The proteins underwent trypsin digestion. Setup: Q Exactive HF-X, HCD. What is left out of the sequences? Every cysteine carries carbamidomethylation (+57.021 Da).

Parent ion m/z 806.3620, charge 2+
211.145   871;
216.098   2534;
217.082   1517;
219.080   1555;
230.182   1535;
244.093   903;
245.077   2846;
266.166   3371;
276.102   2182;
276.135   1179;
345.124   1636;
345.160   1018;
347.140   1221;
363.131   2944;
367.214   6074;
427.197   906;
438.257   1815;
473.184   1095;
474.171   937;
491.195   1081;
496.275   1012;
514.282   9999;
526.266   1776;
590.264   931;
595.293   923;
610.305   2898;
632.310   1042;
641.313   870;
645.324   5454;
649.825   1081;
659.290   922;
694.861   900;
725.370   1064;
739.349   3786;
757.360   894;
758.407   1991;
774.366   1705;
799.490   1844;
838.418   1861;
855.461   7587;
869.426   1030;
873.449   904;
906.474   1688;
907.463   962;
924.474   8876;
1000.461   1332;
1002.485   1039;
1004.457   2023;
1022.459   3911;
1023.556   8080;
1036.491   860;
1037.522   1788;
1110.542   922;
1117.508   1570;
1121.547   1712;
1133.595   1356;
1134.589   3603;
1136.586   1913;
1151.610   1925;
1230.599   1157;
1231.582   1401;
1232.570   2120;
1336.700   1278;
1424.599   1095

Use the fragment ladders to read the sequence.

From precursor m/z 806.3620 and charge 2+, the neutral mass comes to 1610.709 Da.

y series, C-terminal residue first, counted from water plus a proton (19.018):
y ion 266.166: +247.148 = a gap (residues unknown)
y ion 367.214: +101.048 = T
y ion 514.282: +147.068 = F
y ion 645.324: +131.042 = M
y ion 758.407: +113.083 = L/I
y ion 855.461: +97.054 = P
y ion 1022.459: +166.998 = S(+79.97)
Delta (MH+ - last y): 589.26 = a gap (residues unknown)

Reading from the N-terminal end, the b series starts at a proton (1.007):
b ion 216.098: +215.091 = a gap that fits N + T, or Q + S (order open)
b ion 363.131: +147.033 = M(+15.99)
b ion 491.195: +128.064 = Q
b ion 590.264: +99.069 = V

From these steps alone: [215.091]M[Oxidation]QVS[Phospho]PLMFT[247.148]. Mass does not tell L from I, so L stands for either.

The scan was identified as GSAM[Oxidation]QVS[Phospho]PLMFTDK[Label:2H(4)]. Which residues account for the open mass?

- GSA: calculated 215.091, observed 215.091
- DK[Label:2H(4)]: calculated 247.147, observed 247.148
The whole peptide comes to 1610.702 Da, against 1610.709 measured.

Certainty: 99%
Labelled peaks:
PL internal 211.145
b3 216.098
TD internal 217.082
AM[Oxidation] internal 219.080
y2 266.166
M[Oxidation]Q internal 276.102
b4-H2O 345.124
AM[Oxidation]Q internal 347.140
b4 363.131
y3 367.214
b5-CH4SO 427.197
b5-H2O 473.184
b5-NH3 474.171
b5 491.195
y4-H2O 496.275
y4 514.282
b6-CH4SO 526.266
b6 590.264
y5 645.324
y11-H3PO4²⁺ 649.825
b7-H3PO4 659.290
y6 758.407
parent-CH4SO²⁺ 774.366
y7 855.461
b9-H3PO4 869.426
y8-H3PO4 924.474
b10-H3PO4 1000.461
y8-H2O 1004.457
y8 1022.459
y9-H3PO4 1023.556
y10-H3PO4 1151.610
y10-H2O 1231.582
y10-NH3 1232.570